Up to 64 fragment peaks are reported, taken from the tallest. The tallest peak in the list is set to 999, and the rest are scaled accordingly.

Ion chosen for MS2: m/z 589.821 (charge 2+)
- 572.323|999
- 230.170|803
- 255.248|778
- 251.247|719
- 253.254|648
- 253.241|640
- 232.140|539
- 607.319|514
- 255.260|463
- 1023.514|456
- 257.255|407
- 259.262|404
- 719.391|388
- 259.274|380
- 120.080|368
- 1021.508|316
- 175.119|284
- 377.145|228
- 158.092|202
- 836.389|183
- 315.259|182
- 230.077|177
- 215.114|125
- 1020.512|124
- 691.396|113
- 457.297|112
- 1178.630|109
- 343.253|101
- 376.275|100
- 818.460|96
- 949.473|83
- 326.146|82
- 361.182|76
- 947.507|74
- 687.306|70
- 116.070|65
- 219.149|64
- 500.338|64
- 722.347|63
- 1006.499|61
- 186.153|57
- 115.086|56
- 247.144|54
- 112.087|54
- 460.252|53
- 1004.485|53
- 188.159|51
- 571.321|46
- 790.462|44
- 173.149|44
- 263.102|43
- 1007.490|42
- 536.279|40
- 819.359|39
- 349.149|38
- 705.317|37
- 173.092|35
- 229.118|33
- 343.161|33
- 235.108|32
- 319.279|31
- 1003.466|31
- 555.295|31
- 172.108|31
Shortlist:
1. (tmt)-INDFVEGR	confident
Theoretical neutral mass: 1177.6294 Da
Backbone bonds with an ion: 7 of 7
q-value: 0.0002
Protein: Ig-like domain-containing protein (MGAL_10B033391, A0A8B6F4R8)
Location: 77-84
Protein's organism: Mytilus galloprovincialis
Order not fixed by the main ion series: none
Fragment matches: 112.09 is imm R-NH3, 120.08 is imm F, 158.09 is y1-NH3, 175.12 is y1, 215.11 is y2-NH3, 230.17 is intact tag, 232.14 is y2, 315.26 is a1, 343.25 is b1, 361.18 is y3, 377.15 is NDF internal, 457.30 is b2, 460.25 is y4, 555.30 is b3-NH3, 572.32 is b3, 607.32 is y5, 691.40 is a4, 705.32 is y6-NH3, 719.39 is b4, 722.35 is y6, 790.46 is a5, 818.46 is b5, 819.36 is y7-NH3, 836.39 is y7, 947.51 is b6, 1178.63 is prec

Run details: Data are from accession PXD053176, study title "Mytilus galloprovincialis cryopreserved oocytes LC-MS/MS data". In terms of species, the sample is from Mytilus galloprovincialis. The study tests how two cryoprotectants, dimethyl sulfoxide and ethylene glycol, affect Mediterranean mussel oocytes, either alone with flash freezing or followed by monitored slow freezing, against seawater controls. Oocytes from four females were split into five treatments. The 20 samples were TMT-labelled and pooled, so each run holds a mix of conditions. Sample details: material: oocytes; multiplexed conditions: seawater control, DMSO 1.5 M, ethylene glycol 1.5 M, each cryoprotectant with flash freezing or monitored slow freezing; fraction: 3. The digest was prepared with trypsin. MS used: LTQ Orbitrap Elite.